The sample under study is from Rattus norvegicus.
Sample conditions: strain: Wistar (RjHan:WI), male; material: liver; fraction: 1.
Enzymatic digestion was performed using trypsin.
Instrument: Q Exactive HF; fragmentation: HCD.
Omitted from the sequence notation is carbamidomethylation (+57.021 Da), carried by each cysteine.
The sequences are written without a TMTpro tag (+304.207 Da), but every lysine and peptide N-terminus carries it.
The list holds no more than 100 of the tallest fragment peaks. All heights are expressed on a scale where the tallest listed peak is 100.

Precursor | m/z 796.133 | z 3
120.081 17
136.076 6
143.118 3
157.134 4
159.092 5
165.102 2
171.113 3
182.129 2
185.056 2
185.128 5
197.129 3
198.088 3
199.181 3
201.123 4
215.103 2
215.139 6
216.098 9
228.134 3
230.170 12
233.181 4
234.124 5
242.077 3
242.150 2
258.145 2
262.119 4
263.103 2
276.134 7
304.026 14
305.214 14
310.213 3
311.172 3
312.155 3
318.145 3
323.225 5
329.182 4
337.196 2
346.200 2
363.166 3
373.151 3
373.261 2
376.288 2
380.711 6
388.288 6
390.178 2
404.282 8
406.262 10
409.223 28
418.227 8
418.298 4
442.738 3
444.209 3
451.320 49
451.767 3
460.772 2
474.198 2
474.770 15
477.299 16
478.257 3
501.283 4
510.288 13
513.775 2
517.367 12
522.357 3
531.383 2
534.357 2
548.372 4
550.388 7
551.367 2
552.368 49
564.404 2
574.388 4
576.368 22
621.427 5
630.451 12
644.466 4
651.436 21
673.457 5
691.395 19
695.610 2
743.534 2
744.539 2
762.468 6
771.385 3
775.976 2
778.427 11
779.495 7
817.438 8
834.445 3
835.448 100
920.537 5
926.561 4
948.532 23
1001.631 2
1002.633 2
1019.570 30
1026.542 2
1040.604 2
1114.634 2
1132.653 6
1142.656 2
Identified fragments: 451.320 y1, 552.368 y2, 651.436 y3, 779.495 y4, 926.561 y5, 1040.604 y6, 406.262 b1, 477.299 b2, 576.368 b3, 691.395 b4, 778.427 b5, 835.448 b6, 948.532 b7, 1019.570 b8, 1132.653 b9, 534.357 y2-18, 762.468 y4-17, 817.438 b6-18, 1114.634 b9-18, 548.372 a3, 920.537 a7, 143.118 internal AV-28, 157.134 internal IA-28, 171.113 internal AV, 185.128 internal IA, 197.129 internal LT-18, 198.088 internal TN-18, 201.123 internal VT, 215.103 internal VD, 215.139 internal LT, 216.098 internal TN, 228.134 internal QV, 234.124 internal NF-28, 242.150 internal GIA, 258.145 internal SGI, 262.119 internal NF, 276.134 internal FQ, 311.172 internal LTN-18, 329.182 internal LTN, 363.166 internal TNF, 390.178 internal NFQ, 120.081 immonium F, 305.214 whole tag
Rank 1: TAVDSGIALLTNFQVTK (0.99)
Mods: only the fixed ones; Chemical formula: C95[13C]14H182N22[15N]4O32; Theoretical neutral mass: 2385.3765 Da; Matched intensity: 65%; Bond coverage: 15 of 16; Protein: Carbamoyl-phosphate synthase [ammonia], mitochondrial (Cps1, P07756); Taxon: Rattus norvegicus; Measured neutral mass: 2385.377 Da; Stretches of unproven order: L10-T11